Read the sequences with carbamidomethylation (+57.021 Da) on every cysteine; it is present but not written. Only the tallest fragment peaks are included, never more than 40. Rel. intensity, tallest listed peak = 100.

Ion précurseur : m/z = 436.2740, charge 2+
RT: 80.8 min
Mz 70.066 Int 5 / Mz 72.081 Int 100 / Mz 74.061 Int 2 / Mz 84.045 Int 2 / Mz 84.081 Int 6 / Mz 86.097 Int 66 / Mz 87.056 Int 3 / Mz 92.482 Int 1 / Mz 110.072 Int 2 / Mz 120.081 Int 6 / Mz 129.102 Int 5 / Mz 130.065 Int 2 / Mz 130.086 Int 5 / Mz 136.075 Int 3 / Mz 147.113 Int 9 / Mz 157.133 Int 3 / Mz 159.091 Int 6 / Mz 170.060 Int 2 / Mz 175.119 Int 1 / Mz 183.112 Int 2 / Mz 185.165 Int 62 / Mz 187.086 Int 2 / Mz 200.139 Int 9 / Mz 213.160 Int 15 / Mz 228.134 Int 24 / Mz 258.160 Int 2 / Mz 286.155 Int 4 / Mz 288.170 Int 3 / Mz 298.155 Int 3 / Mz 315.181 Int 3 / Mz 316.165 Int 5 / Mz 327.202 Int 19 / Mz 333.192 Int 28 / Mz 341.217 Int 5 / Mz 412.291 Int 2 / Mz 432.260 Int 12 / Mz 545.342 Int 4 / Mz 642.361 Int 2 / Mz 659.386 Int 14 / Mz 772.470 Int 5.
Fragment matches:
72.08 → V immonium
84.08 → K-NH3 immonium
86.10 → L/I immonium
87.06 → N immonium
129.10 → y1-H2O
130.09 → y1-NH3
147.11 → y1
159.09 → W immonium
185.17 → a2
200.14 → int. LN-CO
213.16 → b2
228.13 → int. LN
258.16 → int. VW-CO
286.16 → int. VW
315.18 → y2-H2O
316.17 → y2-NH3
327.20 → b3
333.19 → y2
341.22 → int. LNI
432.26 → y3
545.34 → y4
642.36 → y5-NH3
659.39 → y5
772.47 → y6
Interpretation: VLNIVWK (0.99)
PTMs: none
Backbone bonds with an ion: 6 of 6
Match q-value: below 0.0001
Protein: Uncharacterized protein (slc25a1b, A0A8P4GNK8)
Residues: 335-341
Taxon: Dicentrarchus labrax
Order not shown by the fragments: none

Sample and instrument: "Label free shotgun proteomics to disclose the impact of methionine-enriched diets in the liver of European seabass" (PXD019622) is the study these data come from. The sample analysed here came from Dicentrarchus labrax. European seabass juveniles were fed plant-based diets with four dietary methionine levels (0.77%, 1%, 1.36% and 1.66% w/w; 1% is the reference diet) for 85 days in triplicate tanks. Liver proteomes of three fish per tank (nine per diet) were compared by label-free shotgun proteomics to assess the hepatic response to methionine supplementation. Sample conditions: material: liver; time: 85 days of feeding. Digestion of the proteins employed trypsin. Run on Q Exactive.